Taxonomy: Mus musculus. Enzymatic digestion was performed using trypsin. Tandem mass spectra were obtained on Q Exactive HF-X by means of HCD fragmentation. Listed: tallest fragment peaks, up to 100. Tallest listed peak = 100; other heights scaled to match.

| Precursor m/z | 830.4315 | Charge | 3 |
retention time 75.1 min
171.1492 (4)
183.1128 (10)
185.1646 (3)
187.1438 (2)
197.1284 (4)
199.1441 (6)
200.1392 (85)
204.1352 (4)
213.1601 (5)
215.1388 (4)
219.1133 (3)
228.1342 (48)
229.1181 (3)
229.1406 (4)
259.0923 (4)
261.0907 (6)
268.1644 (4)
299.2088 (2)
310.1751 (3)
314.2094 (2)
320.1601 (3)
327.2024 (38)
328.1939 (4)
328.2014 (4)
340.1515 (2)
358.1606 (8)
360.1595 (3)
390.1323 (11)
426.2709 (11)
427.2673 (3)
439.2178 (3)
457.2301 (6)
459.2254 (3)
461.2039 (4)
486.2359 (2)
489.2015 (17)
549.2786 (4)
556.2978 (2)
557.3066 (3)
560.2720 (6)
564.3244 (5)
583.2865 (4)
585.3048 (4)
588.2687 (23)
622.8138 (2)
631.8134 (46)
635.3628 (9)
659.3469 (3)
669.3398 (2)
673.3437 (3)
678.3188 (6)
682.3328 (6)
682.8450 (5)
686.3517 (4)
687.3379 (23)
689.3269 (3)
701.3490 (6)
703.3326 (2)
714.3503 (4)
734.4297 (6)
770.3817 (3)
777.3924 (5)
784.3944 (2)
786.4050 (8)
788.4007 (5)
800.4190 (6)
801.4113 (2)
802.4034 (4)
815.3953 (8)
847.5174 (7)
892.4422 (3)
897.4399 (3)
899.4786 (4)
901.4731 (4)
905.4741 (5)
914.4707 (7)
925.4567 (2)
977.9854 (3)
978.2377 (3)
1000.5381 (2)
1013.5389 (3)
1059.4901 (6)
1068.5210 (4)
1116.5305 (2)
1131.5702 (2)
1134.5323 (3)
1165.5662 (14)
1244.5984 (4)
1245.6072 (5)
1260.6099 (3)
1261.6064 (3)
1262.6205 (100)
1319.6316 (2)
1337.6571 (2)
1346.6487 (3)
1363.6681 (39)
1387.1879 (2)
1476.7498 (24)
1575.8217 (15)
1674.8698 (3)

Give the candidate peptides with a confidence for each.
NIVVMEEVVITPPYQVENCKGK - very high, 99%

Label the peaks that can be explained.
ion	m/z
y11	1262.6205
a2	200.1392
b2	228.1342
y11++	631.8134
y12	1363.6681
b3	327.2024
y13	1476.7498
internal-VMEE	489.2015
y14	1575.8217
y10	1165.5662
internal-MEE	390.1323
b4	426.2709
internal-EEV	358.1606
b7	815.3953
b8	914.4707
y12++	682.3328
internal-EEVV	457.2301
internal-ME	261.0907
internal-VV	199.1441
y6	678.3188
y11-NH3	1245.6072
y7	777.3924
y14++	788.4007
internal-IV	213.1601
internal-EE	259.0923
y10++	583.2865
y9	1068.5210
internal-VV-CO	171.1492
y11-H2O	1244.5984
internal-PPYQV	585.3048
y2	204.1352
internal-IT-H2O	197.1284
internal-IT	215.1388
y5	549.2786
b6	686.3517
internal-PPYQVE	714.3503
b9	1013.5389
internal-VVME	459.2254
b3-NH3	310.1751
b5	557.3066
y12-NH3	1346.6487
internal-VME	360.1595
b8-NH3	897.4399
y15	1674.8698
internal-EV	229.1181
internal-IV-CO	185.1646
internal-EEV-H2O	340.1515
a3	299.2088
internal-VIT	314.2094
y20++	1131.5702
internal-IT-CO	187.1438
internal-PPYQ	486.2359
y11-H2O++	622.8138

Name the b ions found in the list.
b2, b3, b4, b5, b6, b7, b8 and b9.

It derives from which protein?
Protein LSM12 (Lsm12, Q9D0R8), residues 133 to 154.